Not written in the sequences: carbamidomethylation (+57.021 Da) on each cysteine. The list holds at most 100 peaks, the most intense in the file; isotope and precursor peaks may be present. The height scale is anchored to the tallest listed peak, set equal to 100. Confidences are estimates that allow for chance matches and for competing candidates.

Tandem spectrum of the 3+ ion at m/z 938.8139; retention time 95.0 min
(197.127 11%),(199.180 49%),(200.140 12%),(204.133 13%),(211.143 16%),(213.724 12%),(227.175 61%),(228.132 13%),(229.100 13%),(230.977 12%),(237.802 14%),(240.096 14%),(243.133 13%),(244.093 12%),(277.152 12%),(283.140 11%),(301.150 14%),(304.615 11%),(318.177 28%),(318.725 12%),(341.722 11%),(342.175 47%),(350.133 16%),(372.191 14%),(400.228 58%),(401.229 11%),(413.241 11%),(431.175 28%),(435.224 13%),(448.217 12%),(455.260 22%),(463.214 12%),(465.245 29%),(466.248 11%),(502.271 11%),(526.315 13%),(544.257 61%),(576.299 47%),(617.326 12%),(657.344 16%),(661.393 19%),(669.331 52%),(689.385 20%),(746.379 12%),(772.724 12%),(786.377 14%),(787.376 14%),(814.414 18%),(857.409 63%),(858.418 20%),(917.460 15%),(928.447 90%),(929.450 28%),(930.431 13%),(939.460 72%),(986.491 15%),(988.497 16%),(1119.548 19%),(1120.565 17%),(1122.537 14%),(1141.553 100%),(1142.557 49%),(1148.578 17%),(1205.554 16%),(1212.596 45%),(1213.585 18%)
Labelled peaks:
y12: 1141.553
y9: 928.447
y8: 857.409
PMAMI internal: 544.257
b2: 227.175
y6: 669.331
y12 13C: 1142.557
a2: 199.180
b5: 576.299
y13: 1212.596
y4: 465.245
PMAM internal: 431.175
y9 13C: 929.450
y3: 318.177
b6: 689.385
y8 13C: 858.418
b10: 1119.548
y23^2: 1148.578
IP internal: 211.143
b9: 988.497
YEG internal: 350.133
PMAMII internal: 657.344
b8: 917.460
y3-NH3: 301.150
IE internal: 243.133
GVA internal: 228.132
y2: 204.133
PM internal: 229.100
LYEG internal: 463.214
LY internal: 277.152
y4-NH3: 448.217
y4 13C: 466.248
Top hit: LLYEGIPMAMIIEQAGGVASTGFFNGK [very strong]
Mods: none | Molecular formula: C128H200N30O37S2 | Theoretical neutral mass: 2813.4132 Da | Error: +2.4 ppm | Share of listed intensity explained: 62% | Backbone bonds with an ion: 15 of 26 | From protein: Fructose-1,6-bisphosphatase, cytosolic (PTTT1_LOCUS35815, A0A8J9SRN0) | Measured neutral mass: 2813.420 Da

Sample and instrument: Sample: Phaeodactylum tricornutum. Sample conditions: material: cells. The peptides result from digestion with trypsin. The mass spectrometer was Q Exactive Plus.